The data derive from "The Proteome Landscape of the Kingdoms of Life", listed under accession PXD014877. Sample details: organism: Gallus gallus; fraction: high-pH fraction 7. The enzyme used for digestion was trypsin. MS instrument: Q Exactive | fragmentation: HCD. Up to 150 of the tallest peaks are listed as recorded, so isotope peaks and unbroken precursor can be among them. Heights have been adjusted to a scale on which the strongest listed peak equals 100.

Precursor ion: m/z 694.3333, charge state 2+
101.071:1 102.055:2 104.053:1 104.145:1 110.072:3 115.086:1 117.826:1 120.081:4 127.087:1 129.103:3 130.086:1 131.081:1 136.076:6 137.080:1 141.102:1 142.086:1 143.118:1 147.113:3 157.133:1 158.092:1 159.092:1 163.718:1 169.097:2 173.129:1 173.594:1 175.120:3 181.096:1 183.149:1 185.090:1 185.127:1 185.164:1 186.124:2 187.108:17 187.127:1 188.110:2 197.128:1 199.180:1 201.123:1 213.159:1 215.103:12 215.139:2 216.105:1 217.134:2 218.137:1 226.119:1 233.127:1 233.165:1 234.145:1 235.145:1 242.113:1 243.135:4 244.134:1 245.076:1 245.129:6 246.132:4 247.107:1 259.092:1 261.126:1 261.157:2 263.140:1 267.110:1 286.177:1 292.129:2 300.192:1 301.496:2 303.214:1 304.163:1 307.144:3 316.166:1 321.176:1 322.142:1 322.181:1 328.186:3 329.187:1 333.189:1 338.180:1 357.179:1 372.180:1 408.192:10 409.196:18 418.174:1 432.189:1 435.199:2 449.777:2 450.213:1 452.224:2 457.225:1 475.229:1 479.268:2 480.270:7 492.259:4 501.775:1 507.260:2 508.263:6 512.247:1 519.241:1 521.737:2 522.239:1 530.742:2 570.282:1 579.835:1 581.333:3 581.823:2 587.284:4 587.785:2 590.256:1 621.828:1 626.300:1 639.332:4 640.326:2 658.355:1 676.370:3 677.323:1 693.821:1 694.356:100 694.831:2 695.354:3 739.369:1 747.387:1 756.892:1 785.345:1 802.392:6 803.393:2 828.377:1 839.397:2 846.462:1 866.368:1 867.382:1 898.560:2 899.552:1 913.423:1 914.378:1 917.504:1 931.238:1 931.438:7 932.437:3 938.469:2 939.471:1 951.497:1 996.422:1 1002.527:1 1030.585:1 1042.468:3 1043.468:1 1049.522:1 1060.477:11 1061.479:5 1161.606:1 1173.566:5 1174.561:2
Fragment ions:
  102.06 immonium E
  120.08 immonium F
  129.10 y1-H2O
  130.09 y1-NH3
  136.08 immonium Y
  137.08 immonium Y 13C
  147.11 y1
  185.16 internal-VI-CO
  187.11 a2
  188.11 a2 13C
  213.16 internal-VI
  215.10 b2
  215.14 internal-IE-CO
  216.11 b2 13C
  243.14 internal-IE
  259.09 internal-EE
  300.19 a3
  307.14 y2
  328.19 b3
  329.19 b3 13C
  372.18 internal-IEE
  457.23 b4
  475.23 y3-NH3
  492.26 y3
  521.74 y7-H2O++
  522.24 y7-H2O++ 13C
  530.74 y7++
  587.28 y8++
  587.79 y8++ 13C
  639.33 y4
  802.39 y5
  803.39 y5 13C
  913.42 y6-H2O
  931.44 y6
  932.44 y6 13C
  1042.47 y7-H2O
  1043.47 y7-H2O 13C
  1060.48 y7
  1061.48 y7 13C
  1173.57 y8
  1174.56 y8 13C
Potential peptides:
1) DVIEEYFK(cam)C(cam)K, 90%
Modified residues: carbamidomethylation on K8 and carbamidomethylation on C9
Chemical formula: C62H94N14O20S
Calculated monoisotopic mass: 1386.6490 Da
Error: +2.2 ppm
Cleavages seen: 8 of 9
Precursor neutral mass: 1386.652 Da